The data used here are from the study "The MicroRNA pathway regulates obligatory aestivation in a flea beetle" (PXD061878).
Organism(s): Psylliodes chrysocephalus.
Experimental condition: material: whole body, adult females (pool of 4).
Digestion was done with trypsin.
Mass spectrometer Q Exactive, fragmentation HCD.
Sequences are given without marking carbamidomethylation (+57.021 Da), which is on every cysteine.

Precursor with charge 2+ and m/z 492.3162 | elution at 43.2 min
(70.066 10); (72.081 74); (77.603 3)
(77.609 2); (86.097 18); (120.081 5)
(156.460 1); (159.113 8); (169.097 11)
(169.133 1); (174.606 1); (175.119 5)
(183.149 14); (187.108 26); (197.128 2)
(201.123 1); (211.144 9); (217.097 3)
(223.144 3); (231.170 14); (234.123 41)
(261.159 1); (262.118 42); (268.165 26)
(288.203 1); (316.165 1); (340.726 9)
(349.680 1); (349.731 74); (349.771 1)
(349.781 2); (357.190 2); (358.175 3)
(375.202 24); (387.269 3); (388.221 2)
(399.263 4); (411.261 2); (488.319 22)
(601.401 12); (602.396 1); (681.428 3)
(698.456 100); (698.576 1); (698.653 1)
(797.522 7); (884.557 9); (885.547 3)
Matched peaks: 70.066 = imm P | 72.081 = imm V | 86.097 = imm L/I | 159.113 = a2 | 169.097 = b2-H2O | 169.133 = int. VP-CO | 175.119 = y1 | 183.149 = int. PL-CO | 187.108 = b2 | 197.128 = int. VP | 201.123 = int. TV | 211.144 = int. PL | 268.165 = b3-H2O | 288.203 = y2 | 340.726 = y6-H2O²⁺ | 349.731 = y6²⁺ | 387.269 = y3 | 399.263 = y7²⁺ | 411.261 = int. VPLT | 488.319 = y4 | 601.401 = y5 | 681.428 = y6-NH3 | 698.456 = y6 | 797.522 = y7 | 884.557 = y8
Top candidate: VSVPLTVIR - 99%
Chemical formula: C45H82N12O12
Theoretical neutral mass: 982.6175 Da
Explained intensity: 74%
Bond coverage: 8 of 8
From protein: Basement membrane-specific heparan sulfate proteoglycan core protein (PSYICH_LOCUS13547, A0A9P0D2X8)
Residues: 1187-1195
Neutral mass: 982.618 Da
Order taken from the database: none